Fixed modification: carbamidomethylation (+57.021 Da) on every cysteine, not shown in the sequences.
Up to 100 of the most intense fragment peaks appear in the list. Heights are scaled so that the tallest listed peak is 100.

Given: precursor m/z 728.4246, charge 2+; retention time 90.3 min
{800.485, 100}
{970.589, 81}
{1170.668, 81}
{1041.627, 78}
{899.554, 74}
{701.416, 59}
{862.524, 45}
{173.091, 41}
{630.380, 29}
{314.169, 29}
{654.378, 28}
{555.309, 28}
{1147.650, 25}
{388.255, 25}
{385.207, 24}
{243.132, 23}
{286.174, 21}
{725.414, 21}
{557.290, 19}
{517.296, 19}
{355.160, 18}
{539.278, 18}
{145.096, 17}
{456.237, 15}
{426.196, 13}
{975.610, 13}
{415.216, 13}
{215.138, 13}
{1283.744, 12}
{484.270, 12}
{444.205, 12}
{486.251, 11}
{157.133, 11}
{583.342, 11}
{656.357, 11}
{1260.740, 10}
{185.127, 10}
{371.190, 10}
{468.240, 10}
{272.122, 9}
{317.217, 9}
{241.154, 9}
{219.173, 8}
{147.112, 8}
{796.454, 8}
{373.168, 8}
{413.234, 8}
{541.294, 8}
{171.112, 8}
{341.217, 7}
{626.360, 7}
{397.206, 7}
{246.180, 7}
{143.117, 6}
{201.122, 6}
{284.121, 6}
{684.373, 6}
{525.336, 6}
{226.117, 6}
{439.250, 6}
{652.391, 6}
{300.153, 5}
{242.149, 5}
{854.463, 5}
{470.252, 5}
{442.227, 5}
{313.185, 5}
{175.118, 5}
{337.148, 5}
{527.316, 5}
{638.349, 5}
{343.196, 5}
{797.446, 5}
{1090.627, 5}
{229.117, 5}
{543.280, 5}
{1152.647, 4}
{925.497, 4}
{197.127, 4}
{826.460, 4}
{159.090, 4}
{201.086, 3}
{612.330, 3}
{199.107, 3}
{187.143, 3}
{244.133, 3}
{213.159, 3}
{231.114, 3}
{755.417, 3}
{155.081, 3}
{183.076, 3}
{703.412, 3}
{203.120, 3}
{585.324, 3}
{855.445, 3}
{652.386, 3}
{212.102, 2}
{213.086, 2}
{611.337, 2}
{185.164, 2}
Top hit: EVSVAAVVRWIAR (0.99)
PTMs: none
Molecular formula: C66H110N20O17
Theoretical neutral mass: 1454.8358 Da
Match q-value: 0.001
From protein: Codanin-1 (CDAN1, Q8IWY9)
Position in protein: 12-24
Observed mass: 1454.835 Da
Residues the ladder does not order: E1-V2, S3-V4, R9-A12
Labelled peaks: 175.118 = y_1 +R, 701.416 = y_5, 800.485 = y_6 +V, 899.554 = y_7 +V, 970.589 = y_8 +A, 1041.627 = y_9 +A, 229.117 = b_2 +EV, 415.216 = b_4 +SV, 486.251 = b_5 +A, 557.290 = b_6 +A, 656.357 = b_7 +V, 397.206 = b_4-H2O, 468.240 = b_5-H2O, 539.278 = b_6-H2O, 638.349 = b_7-H2O, 201.122 = a_2, 242.149 = int VAA, 286.174 = int VSV, 341.217 = int VAAV, 159.090 = immonium W

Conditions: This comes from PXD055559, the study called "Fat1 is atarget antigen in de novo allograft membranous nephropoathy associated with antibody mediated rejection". This one is from Homo sapiens. Experimental condition: material: kidney allograft glomeruli (laser-microdissected, FFPE). Proteins were digested with trypsin. Which instrument? Q Exactive.